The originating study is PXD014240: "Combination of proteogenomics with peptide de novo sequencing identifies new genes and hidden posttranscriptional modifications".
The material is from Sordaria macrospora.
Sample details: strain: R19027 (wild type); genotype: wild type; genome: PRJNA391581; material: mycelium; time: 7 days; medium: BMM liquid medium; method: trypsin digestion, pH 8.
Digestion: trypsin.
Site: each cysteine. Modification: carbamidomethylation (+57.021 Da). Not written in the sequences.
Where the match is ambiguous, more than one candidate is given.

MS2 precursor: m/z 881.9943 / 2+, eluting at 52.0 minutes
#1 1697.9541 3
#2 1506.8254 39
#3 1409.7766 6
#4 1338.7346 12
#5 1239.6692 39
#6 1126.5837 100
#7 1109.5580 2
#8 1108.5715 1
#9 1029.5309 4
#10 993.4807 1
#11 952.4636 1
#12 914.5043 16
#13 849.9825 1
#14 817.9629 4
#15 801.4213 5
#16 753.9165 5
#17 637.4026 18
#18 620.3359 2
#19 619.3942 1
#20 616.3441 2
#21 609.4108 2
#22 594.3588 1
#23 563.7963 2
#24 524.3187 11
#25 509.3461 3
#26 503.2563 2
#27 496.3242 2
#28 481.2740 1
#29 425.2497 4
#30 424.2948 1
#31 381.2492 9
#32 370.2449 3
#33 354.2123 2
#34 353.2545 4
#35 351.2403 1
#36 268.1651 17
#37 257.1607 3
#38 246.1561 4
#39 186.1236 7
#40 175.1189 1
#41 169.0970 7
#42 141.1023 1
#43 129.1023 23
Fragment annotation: 175.1189 -> y1 +R | 246.1561 -> y2 +A | 503.2563 -> y5 +GAE | 616.3441 -> y6 +I | 801.4213 -> y8 +GQ | 914.5043 -> y9 +L | 1029.5309 -> y10 +D | 1126.5837 -> y11 +P | 563.7963 -> y11(2+) | 1239.6692 -> y12 +L | 620.3359 -> y12(2+) | 1338.7346 -> y13 +V | 1409.7766 -> y14 +A | 1506.8254 -> y15 +P | 753.9165 -> y15(2+) | 817.9629 -> y16(2+) +K | 257.1607 -> b3 +AGK | 354.2123 -> b4 +P | 425.2497 -> b5 +A | 524.3187 -> b6 +V | 637.4026 -> b7 +L | 1108.5715 -> y11-H2O | 1109.5580 -> y11-NH3 | 619.3942 -> b7-H2O | 496.3242 -> a6 | 609.4108 -> a7 | 141.1023 -> int. PA-CO | 169.0970 -> int. PA | 186.1236 -> int. GK | 268.1651 -> int. PAV | 381.2492 -> int. PAVL
Rank 1: AGKPAVLPDLGQIGAEAR, probability 99%
Modifications: none; Formula: C77H131N23O24; Calculated monoisotopic mass: 1761.9737 Da; Error: +0.2 ppm; Share of listed intensity explained: 88%; Bond coverage: 13 of 17; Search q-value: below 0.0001; Protein: GB1/RHD3-type G domain-containing protein (SEY1, A0A8S8ZF01); Neutral mass: 1761.974 Da